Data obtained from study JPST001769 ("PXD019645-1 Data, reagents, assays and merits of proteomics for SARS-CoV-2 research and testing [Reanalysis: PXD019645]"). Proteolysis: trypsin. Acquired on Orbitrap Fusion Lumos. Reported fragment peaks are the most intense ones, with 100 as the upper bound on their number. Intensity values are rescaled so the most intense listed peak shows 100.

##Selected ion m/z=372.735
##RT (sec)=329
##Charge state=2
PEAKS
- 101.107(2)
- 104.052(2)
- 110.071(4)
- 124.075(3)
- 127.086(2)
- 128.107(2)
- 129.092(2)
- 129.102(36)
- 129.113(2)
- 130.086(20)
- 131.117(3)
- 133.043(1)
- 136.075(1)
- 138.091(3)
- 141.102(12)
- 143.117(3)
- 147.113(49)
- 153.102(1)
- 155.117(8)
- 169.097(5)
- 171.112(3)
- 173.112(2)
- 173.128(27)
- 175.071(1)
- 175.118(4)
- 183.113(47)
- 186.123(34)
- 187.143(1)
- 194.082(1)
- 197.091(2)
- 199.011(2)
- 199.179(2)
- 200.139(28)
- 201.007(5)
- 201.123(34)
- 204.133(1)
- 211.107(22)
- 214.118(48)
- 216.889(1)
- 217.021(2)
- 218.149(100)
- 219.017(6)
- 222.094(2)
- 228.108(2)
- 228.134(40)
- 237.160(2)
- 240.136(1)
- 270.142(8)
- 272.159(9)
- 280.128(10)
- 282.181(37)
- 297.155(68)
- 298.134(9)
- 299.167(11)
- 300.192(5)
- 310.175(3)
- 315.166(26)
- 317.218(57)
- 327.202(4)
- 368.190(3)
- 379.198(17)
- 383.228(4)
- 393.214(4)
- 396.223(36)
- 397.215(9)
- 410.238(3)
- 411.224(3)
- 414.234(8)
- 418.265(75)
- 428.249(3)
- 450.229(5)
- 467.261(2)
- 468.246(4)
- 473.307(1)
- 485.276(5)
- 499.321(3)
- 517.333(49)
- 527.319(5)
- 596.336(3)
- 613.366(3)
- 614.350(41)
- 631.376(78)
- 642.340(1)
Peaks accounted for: y1 +K = 147.113; y2 +A = 218.149; y3 +V = 317.218; y4 +T = 418.265; y5 +V = 517.333; y6 +N = 631.376; b2 +IN = 228.134; b3 +V = 327.202; b4 +T = 428.249; b5 +V = 527.319; y1-H2O = 129.102; y1-NH3 = 130.086; y2-NH3 = 201.123; y3-NH3 = 300.192; y5-H2O = 499.321; y6-H2O = 613.366; y6-NH3 = 614.350; b2-NH3 = 211.107; b3-NH3 = 310.175; b4-H2O = 410.238; b4-NH3 = 411.224; a2 = 200.139; int(VA-CO) = 143.117; int(VA) = 171.112; int(NV-CO) = 186.123; int(NV) = 214.118; int(TVA) = 272.159; int(NVT-H2O) = 297.155; int(NVT) = 315.166; int(NVTV) = 414.234; immonium K = 101.107
Call: INVTVAK - 0.99
Modifications: none
Chemical formula: C33H61N9O10
Calculated mass: 743.4541 Da
Explained intensity: 72%
Cleavages seen: 6 of 6
Measured neutral mass: 743.455 Da